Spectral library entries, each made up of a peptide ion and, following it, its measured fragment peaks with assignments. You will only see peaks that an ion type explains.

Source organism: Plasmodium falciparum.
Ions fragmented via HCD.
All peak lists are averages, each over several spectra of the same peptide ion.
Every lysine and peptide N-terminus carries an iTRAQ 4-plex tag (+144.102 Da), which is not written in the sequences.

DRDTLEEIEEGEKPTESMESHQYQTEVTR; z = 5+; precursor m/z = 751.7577
110.071 9 H immonium
136.076 9 Y immonium
145.109 5 cleaved tag
175.119 5 y1
207.087 3 int(SH-H2O)
208.622 4 b2(2+)
215.138 4 int(TL)
225.098 6 int(SH)
241.082 3 int(EE-H2O)
259.092 3 int(EE)
260.136 3 b1
266.136 13 b3(2+)
276.166 4 y2
307.655 3 b4-H2O(2+)
316.659 4 b4(2+)
373.201 6 b5(2+)
375.235 14 y3
402.247 5 int(EK)
437.723 35 b6(2+)
441.258 3 int(GEK-H2O)
459.269 7 int(GEK)
493.239 5 b7-H2O(2+)
502.244 100 b7(2+)
504.282 10 y4
531.264 17 b3
558.786 27 b8(2+)
581.286 16 y9(2+)
588.312 8 int(EGEK)
605.325 39 y5
611.642 16 b13(3+)
614.302 5 b4-H2O
615.289 4 b4-NH3
616.289 6 y10-NH3(2+)
623.307 37 b9(2+)
624.802 18 y10(2+)
632.313 4 b4
679.320 4 b10-NH3(2+)
687.828 22 b10(2+)
715.375 8 y6-H2O
733.384 29 y6
745.398 6 b5
748.154 4 p-H2O(5+)
748.355 10 p-NH3(5+)
748.553 11 p-NH3(5+) M+1
748.754 8 p-NH3(5+) M+2
748.954 6 p-NH3(5+) M+3
780.857 3 b12(2+)
794.374 10 y19(3+)
798.357 4 y13(2+)
798.860 5 y13(2+) M+1
836.394 4 b19(3+)
837.391 9 y20(3+)
874.441 11 b6
880.406 9 y21(3+)
896.446 52 y7
916.959 9 b13(2+)
961.929 7 y16(2+)
1003.481 20 b7
1007.482 6 y8-NH3
1024.506 17 y8
Match probability: 99%

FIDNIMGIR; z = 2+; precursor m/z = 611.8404
145.109 47 cleaved tag
158.092 12 y1-NH3
175.119 18 y1
228.134 5 int(NI)
230.077 5 int(DN)
264.183 4 a1
292.178 8 b1
328.198 4 y3-NH3
345.225 10 y3
405.260 7 b2
459.238 14 y4-NH3
476.264 100 y4
520.288 56 b3
589.350 22 y5
602.832 11 p-H2O(2+)
603.330 17 p-NH3(2+)
606.338 6 a4
634.332 46 b4
686.368 10 y6-NH3
703.392 96 y6
747.416 17 b5
818.420 53 y7
931.503 54 y8
935.485 8 b7
Match probability: 99%